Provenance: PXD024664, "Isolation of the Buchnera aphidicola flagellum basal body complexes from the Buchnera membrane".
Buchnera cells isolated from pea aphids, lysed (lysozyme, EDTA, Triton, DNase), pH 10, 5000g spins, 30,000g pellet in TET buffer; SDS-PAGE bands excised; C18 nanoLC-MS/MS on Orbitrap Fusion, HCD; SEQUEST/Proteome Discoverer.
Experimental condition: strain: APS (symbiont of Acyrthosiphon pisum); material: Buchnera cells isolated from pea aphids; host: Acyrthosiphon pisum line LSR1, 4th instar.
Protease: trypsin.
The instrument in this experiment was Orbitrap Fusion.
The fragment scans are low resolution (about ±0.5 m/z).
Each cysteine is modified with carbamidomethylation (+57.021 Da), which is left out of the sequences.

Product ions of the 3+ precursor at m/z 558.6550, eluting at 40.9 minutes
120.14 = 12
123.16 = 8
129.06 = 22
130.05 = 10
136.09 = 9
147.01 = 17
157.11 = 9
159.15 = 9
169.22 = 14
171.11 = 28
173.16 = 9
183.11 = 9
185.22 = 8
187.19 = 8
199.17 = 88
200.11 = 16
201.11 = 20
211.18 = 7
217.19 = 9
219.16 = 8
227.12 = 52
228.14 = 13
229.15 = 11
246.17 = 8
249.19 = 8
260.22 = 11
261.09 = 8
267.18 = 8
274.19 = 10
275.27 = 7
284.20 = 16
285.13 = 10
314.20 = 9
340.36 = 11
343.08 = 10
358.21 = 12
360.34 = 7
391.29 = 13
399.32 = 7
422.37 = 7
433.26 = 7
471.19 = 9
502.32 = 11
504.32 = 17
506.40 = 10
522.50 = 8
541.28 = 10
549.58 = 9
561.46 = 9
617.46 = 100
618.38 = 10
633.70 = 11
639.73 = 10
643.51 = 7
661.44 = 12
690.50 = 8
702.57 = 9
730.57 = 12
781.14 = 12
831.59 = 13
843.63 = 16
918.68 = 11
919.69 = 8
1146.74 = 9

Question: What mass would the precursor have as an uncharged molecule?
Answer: 1672.943 Da, i.e. (m/z − 1.00728) × 3.

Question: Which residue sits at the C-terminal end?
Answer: Residue: lysine (K).

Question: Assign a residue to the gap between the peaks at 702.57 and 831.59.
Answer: The gap equals 129.02 and corresponds to glutamate (E), which has a residue mass of 129.04.

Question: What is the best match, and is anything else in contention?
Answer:
1. IGILMDSIESINIKK - confident, 99%

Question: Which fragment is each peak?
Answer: 129.06 is y1-H2O; 147.01 is y1; 171.11 is b2; 199.17 is b4^2; 267.18 is b3-NH3; 284.20 is b3; 422.37 is b8^2; 502.32 is y4; 639.73 is y11^2; 643.51 is b6; 702.57 is y6; 730.57 is b7; 781.14 is y14^2; 831.59 is y7; 843.63 is b8; 1146.74 is y10

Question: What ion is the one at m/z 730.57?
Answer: At m/z 730.57 the ion is b7, which denotes the first 7 residues (IGILMDS), charge 1+.

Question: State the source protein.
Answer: Glutathione synthetase (gshB, P57612), residues 9 to 23.

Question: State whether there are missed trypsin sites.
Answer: Yes: after K14 (1 in all).